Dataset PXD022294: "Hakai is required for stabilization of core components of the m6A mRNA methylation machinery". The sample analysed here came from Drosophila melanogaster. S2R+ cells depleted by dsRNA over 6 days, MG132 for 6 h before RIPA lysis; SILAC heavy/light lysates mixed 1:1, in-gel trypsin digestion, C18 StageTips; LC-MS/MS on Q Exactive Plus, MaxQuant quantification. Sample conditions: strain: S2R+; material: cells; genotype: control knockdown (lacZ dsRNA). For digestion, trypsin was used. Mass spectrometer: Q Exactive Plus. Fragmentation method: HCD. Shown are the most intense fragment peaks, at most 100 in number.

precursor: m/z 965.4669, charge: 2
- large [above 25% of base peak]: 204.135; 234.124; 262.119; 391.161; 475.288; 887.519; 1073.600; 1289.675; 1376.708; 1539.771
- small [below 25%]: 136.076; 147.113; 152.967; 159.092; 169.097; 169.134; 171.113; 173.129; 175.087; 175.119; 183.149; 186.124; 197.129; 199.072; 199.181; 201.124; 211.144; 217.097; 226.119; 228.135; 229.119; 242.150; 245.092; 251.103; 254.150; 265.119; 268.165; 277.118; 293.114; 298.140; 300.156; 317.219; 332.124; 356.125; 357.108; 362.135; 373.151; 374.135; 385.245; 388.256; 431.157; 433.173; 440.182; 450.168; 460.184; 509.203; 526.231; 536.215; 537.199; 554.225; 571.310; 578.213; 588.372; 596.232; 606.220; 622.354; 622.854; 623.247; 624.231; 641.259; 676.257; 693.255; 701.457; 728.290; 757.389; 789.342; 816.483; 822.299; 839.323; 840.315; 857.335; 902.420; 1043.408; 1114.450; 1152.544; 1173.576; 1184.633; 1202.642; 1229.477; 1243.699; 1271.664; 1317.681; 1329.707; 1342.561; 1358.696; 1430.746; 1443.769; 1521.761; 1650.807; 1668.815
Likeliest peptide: NFEYSSEWADLISALGK
How sure: 99%
Other candidates: -
Modifications: none; Calculated monoisotopic mass: 1928.9156 Da; Share of listed intensity explained: 86%; Neutral mass: 1928.919 Da; Order taken from the database: N1-F2
Peak identities: immonium Y at 136.076 | y1+ at 147.113 | immonium W at 159.092 | int(LG) at 171.113 | int(IS-CO) at 173.129 | y2-H2O+ at 186.124 | int(IS) at 201.124 | y2+ at 204.135 | int(DL) at 229.119 | a2+ at 234.124 | int(ALG) at 242.150 | b2-NH3+ at 245.092 | int(YS) at 251.103 | b2+ at 262.119 | int(EY-CO) at 265.119 | int(FE) at 277.118 | int(EY) at 293.114 | int(ADL) at 300.156 | y3+ at 317.219 | b3-H2O+ at 373.151 | b3-NH3+ at 374.135 | int(LISA) at 385.245 | y4+ at 388.256 | b3+ at 391.161 | int(FEY) at 440.182 | y5+ at 475.288 | a4+ at 526.231 | b4-H2O+ at 536.215 | b4-NH3+ at 537.199 | b4+ at 554.225 | y6+ at 588.372 | b5-H2O+ at 623.247 | b5-NH3+ at 624.231 | b5+ at 641.259 | y7+ at 701.457 | b6+ at 728.290 | y8+ at 816.483 | b7-H2O+ at 839.323 | b7+ at 857.335 | y9+ at 887.519 | b8+ at 1043.408 | y10+ at 1073.600 | b9+ at 1114.450 | y11-H2O+ at 1184.633 | y11+ at 1202.642 | b10+ at 1229.477 | y12-H2O+ at 1271.664 | y12+ at 1289.675 | b11+ at 1342.561 | y13-H2O+ at 1358.696 | y13+ at 1376.708 | y14-H2O+ at 1521.761 | y14+ at 1539.771 | y15-H2O+ at 1650.807 | y15+ at 1668.815